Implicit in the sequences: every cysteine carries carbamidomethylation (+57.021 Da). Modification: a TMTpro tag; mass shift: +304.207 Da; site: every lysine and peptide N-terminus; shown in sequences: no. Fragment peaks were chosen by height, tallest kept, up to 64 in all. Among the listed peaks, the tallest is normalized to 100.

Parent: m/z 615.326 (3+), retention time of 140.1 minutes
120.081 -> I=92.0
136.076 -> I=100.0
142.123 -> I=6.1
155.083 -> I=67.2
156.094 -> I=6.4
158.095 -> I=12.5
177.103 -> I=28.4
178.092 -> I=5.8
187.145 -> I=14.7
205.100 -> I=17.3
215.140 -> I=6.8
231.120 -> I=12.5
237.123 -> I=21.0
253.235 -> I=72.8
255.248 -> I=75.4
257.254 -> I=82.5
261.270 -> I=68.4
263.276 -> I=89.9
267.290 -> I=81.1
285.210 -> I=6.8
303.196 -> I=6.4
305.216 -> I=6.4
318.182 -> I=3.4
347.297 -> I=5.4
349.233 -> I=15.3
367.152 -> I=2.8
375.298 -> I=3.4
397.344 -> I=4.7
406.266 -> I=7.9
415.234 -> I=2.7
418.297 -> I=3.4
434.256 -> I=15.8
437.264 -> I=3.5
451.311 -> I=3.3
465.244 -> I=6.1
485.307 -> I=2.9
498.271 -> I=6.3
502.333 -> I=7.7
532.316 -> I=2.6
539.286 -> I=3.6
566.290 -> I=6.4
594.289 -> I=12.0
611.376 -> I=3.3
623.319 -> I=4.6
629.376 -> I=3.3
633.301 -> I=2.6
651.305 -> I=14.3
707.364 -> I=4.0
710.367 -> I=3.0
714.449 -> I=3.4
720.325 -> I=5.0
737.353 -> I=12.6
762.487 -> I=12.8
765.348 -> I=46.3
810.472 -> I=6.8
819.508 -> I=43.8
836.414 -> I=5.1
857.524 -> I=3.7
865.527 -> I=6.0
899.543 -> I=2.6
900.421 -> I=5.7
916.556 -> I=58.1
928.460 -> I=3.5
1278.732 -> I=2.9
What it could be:
#1 ECGNYPGFLTILR: 99%
Calculated mass: 1842.9623 Da; Share of listed intensity explained: 37%; Backbone bonds with an ion: 8 of 12; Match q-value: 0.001
Labelled peaks:
120.081  immonium F
136.076  immonium Y
158.095  y1-NH3+
305.216  cleaved tag
318.182  int(GFL)
406.266  a1+
415.234  int(PGFL)
434.256  b1+
485.307  y4-NH3+
502.333  y4+
566.290  a2+
594.289  b2+
623.319  a3+
633.301  b3-H2O+
651.305  b3+
737.353  a4+
762.487  y6+
765.348  b4+
819.508  y7+
899.543  y8-NH3+
916.556  y8+

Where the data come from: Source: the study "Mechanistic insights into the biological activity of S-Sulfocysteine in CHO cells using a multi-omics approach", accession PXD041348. Taxonomy: Cricetulus griseus. Protein cleavage by trypsin. The experiment used timsTOF Pro as its mass spectrometer.